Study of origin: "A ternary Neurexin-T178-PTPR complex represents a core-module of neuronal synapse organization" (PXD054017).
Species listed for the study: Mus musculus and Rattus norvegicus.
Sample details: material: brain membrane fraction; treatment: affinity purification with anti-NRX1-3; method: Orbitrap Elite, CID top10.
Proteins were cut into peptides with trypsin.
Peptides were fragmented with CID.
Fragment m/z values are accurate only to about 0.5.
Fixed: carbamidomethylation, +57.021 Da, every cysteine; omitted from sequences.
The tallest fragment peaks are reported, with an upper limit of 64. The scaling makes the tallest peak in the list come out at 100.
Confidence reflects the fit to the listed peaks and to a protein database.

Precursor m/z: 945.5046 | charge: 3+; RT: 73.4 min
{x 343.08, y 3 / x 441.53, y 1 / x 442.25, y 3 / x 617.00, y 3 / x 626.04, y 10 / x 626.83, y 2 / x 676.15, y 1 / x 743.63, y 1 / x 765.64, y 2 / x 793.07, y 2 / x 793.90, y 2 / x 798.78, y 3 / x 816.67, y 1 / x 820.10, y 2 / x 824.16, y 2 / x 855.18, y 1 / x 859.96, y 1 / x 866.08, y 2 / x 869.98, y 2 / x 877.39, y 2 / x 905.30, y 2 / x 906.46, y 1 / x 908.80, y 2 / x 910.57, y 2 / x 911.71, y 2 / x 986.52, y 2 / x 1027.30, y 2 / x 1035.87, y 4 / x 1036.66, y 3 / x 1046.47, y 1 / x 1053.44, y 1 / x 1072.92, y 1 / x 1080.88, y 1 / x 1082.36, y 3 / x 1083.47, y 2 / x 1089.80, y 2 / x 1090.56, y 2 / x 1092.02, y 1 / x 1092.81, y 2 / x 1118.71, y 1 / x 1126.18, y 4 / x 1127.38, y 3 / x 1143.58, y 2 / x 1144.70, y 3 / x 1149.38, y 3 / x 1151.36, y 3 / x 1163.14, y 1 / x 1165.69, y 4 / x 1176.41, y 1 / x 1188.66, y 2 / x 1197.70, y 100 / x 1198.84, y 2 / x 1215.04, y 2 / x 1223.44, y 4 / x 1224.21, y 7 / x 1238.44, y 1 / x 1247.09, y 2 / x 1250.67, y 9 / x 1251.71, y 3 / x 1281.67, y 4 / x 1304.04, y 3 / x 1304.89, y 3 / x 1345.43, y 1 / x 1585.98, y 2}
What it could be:
1. DINVPLLPMEHLIVPADTSM(ox)TLTGLK - probable
Error: -1.8 ppm; Explained intensity: 17%; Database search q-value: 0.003
Assignments: 343.08 -> b3, 442.25 -> b4, 626.04 -> y12 2+, 765.64 -> b7, 793.07 -> b14 2+, 1035.87 -> y19 2+, 1082.36 -> y10, 1083.47 -> y10 M+1, 1250.67 -> y12, 1251.71 -> y12 M+1, 1304.04 -> y24 2+